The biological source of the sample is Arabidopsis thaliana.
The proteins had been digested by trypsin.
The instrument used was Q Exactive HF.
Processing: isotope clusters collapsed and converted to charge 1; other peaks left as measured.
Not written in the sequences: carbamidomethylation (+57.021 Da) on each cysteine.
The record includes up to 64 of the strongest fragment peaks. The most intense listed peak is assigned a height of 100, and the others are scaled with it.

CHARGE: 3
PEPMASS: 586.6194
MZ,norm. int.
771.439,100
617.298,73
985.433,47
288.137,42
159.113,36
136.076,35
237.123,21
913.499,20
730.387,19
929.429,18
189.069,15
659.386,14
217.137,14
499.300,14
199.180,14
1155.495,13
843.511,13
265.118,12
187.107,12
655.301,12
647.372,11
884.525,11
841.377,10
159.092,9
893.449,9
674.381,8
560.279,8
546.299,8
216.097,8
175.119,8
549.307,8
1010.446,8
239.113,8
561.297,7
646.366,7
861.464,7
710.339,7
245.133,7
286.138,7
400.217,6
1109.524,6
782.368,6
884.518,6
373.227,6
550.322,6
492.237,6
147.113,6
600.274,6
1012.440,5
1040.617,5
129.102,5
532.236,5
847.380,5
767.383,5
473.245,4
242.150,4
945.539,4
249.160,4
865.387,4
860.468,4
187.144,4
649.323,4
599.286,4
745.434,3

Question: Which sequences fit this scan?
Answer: TYVADVSEYLGSNSPR, probability 90%

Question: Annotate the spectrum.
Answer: y6 (617.298) | Imm-Y (136.076) | y4++ (237.123) | y7 (730.387) | b2 (265.118) | y8 (893.449) | y5 (560.279) | y1 (175.119) | b9-H2O (1010.446) | int(VAD) (286.138) | y10 (1109.524) | y6-NH3 (600.274) | b5-H2O (532.236) | b8-H2O (847.380) | y4 (473.245) | b8 (865.387) | b6 (649.323) | y6-H2O (599.286)

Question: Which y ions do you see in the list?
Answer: y1, y4, y5, y6, y7, y8 and y10.

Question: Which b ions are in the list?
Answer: b2, b6 and b8.